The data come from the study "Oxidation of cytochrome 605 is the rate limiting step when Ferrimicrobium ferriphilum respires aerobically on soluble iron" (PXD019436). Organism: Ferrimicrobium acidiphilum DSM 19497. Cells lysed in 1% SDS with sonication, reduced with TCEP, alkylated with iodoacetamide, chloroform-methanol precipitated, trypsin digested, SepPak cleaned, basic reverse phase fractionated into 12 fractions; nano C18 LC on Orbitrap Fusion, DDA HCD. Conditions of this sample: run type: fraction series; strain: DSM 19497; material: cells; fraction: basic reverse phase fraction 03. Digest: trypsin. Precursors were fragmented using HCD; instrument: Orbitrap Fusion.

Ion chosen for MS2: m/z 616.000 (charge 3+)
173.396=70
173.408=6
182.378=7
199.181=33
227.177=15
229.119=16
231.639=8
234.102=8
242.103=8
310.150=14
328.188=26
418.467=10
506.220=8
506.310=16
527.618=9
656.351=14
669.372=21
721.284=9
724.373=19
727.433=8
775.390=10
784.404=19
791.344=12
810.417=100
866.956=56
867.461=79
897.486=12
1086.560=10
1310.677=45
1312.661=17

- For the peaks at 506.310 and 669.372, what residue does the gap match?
  A difference of 163.062 is observed; it matches tyrosine (Y), residue mass 163.063.

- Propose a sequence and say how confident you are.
  * ILATHPQSTLDYFALR (prob. 99%)

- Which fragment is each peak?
  199.18 (a2), 227.18 (b2), 229.12 (LD internal), 310.15 (ATH internal), 506.31 (y4), 669.37 (y5), 724.37 (y12²⁺), 784.40 (y6), 810.42 (y14²⁺), 866.96 (y15²⁺), 867.46 (y15²⁺ iso1), 897.49 (y7), 1310.68 (y11)

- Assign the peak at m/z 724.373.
  The peak at m/z 724.373 is y12²⁺: the last 12 residues (HPQSTLDYFALR), charge 2+.

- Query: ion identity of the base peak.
  m/z 810.417 is y14²⁺: the last 14 residues (ATHPQSTLDYFALR), charge 2+.

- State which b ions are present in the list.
  b2.

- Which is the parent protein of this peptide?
  Lysylphosphatidylglycerol biosynthesis bifunctional protein LysX (lysX, A0A0D8FWZ3), residues 616 to 631.